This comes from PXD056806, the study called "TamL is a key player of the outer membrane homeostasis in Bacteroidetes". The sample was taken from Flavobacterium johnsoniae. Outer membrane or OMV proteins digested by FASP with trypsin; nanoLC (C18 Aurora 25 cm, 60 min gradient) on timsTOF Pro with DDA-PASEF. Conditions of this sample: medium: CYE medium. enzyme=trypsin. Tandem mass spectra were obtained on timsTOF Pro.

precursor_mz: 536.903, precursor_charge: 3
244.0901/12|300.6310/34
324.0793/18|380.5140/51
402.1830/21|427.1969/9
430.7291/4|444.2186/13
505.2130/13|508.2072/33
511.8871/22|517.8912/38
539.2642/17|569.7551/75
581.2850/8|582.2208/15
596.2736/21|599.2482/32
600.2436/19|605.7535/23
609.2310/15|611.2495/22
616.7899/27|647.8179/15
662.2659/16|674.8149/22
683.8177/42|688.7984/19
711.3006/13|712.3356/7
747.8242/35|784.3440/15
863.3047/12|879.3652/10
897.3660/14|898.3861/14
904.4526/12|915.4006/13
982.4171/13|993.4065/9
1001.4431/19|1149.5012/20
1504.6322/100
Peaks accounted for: 244.0901 = b2+, 427.1969 = y3+, 582.2208 = y5-NH3+, 599.2482 = y5+, 616.7899 = y11-H2O++, 712.3356 = y6+, 747.8242 = y13++, 879.3652 = b8-H2O+, 897.3660 = b8+, 982.4171 = y9-H2O+, 993.4065 = b9-NH3+
Top hit: NEDIHSSNIGDHDR (prob. 90%)
Elemental formula: C63H97N23O27 | Calculated mass: 1607.6924 Da | Share of listed intensity explained: 19% | Residues whose order the peaks leave open: D3-N8, G10-D11, H12-R14